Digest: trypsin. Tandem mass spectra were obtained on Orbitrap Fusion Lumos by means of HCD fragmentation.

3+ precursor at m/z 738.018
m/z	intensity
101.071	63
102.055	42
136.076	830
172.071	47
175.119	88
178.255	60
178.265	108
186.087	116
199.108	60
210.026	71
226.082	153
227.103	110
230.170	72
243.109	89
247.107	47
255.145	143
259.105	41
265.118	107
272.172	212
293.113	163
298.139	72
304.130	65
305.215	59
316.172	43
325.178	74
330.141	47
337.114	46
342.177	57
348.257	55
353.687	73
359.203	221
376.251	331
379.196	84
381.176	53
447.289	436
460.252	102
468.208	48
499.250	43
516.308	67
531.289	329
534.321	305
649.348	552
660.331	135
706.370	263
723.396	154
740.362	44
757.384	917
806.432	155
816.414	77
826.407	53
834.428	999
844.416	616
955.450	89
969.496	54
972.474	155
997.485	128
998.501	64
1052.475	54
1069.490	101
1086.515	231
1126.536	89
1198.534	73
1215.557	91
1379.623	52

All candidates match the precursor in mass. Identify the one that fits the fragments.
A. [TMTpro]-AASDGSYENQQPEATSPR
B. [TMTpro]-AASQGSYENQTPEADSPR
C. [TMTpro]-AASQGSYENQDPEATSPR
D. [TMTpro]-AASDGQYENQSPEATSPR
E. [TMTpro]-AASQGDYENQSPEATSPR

D; [TMTpro]-AASDGQYENQSPEATSPR.

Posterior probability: 0.99
Annotation:
- Q immonium, 101.07
- E immonium, 102.06
- Y immonium, 136.08
- y1, 175.12
- int GQ, 186.09
- int PE-CO, 199.11
- int PE, 227.10
- int NQ, 243.11
- y2-NH3, 255.15
- int YE-CO, 265.12
- y2, 272.17
- int YE, 293.11
- int PEA, 298.14
- cleaved tag, 305.22
- int NQS, 330.14
- y3-NH3, 342.18
- a1, 348.26
- y3, 359.20
- b1, 376.25
- y7++, 379.20
- b2, 447.29
- y4, 460.25
- b3-H2O, 516.31
- y5, 531.29
- b3, 534.32
- b4, 649.35
- y6, 660.33
- b5, 706.37
- y7-NH3, 740.36
- y7, 757.38
- a6, 806.43
- b6-H2O, 816.41
- y8-H2O, 826.41
- b6, 834.43
- y8, 844.42
- y9-NH3, 955.45
- a7, 969.50
- y9, 972.47
- b7, 997.49
- y10-NH3, 1069.49
- y10, 1086.52
- b8, 1126.54
- y11-NH3, 1198.53
- y11, 1215.56